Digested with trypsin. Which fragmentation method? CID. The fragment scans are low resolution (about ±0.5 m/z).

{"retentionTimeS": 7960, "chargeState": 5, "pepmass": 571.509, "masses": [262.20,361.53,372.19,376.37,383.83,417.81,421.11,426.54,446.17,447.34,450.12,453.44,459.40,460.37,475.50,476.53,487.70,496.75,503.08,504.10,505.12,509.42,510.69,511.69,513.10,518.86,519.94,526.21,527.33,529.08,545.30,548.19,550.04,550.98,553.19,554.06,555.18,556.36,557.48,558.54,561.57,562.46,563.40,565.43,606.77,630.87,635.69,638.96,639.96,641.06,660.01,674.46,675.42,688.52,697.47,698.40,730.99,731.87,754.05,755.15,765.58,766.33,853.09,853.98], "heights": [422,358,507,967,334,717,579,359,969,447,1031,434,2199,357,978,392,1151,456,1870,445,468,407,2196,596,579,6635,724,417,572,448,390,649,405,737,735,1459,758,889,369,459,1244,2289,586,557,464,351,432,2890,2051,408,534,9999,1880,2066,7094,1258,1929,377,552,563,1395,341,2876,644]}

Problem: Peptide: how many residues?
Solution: 22 residues.

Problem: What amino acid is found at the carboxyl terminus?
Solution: Lysine (K)

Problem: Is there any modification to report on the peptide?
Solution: Yes: a TMT 6/10/11-plex tag on the N-terminus, formylation on S13 and a TMT 6/10/11-plex tag on K22.

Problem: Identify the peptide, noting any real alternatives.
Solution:
1) [TMT6plex]-AVEHLDDLPGALS[Formyl]ELSDLHAHK[TMT6plex] 0.85

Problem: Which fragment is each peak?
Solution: {"b11²⁺": 674.46, "y10²⁺": 697.47, "y7²⁺": 518.86, "b10²⁺": 638.96, "b14²⁺": 853.09, "b12²⁺": 730.99, "y11³⁺": 503.08, "y6²⁺": 475.50, "y1": 376.37, "y11²⁺": 754.05}

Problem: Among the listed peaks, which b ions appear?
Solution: b10, b11, b12 and b14.

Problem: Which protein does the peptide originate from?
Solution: Hemoglobin subunit alpha (HBA, P01966, Bos taurus), residues 70 to 91.

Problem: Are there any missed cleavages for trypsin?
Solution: Count: 0.